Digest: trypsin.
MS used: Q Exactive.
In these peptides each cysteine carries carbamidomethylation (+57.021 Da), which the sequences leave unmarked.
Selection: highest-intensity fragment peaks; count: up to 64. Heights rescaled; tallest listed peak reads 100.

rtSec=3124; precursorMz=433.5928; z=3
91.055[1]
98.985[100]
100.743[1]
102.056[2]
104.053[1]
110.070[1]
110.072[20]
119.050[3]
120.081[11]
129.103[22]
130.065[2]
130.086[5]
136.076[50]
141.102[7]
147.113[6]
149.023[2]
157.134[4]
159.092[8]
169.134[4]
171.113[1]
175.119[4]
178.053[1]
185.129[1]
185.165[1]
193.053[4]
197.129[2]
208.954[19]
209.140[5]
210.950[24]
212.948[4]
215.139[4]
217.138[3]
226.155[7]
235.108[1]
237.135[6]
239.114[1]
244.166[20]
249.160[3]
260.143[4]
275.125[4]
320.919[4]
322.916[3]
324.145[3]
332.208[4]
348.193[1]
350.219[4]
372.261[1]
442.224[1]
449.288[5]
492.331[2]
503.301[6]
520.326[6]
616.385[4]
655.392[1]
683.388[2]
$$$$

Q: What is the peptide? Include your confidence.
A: {"HVLVAYIMKPK": "firm, 99%"}

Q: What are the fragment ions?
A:
immonium M	104.05
immonium H	110.07
y(1)-H2O	129.10
y(1)-NH3	130.09
immonium Y	136.08
y(1)	147.11
a(2)	209.14
y(2)-H2O	226.16
b(2)	237.14
y(2)	244.17
b(3)-H2O	332.21
internal AYI	348.19
b(3)	350.22
y(3)	372.26
b(4)	449.29
a(5)	492.33
y(4)	503.30
b(5)	520.33
y(5)	616.39
a(6)	655.39
b(6)	683.39

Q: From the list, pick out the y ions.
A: y1, y2, y3, y4 and y5.

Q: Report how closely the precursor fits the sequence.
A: The theoretical m/z is 433.5933, which gives an error of -1.1 ppm.

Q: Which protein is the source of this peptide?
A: ribulose-bisphosphate carboxylase (rbcL, A0A1Q9DR79, Symbiodinium microadriaticum), residues 350 to 360 (other genes whose proteins hold it: 2).

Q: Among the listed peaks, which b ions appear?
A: b2, b3, b4, b5 and b6.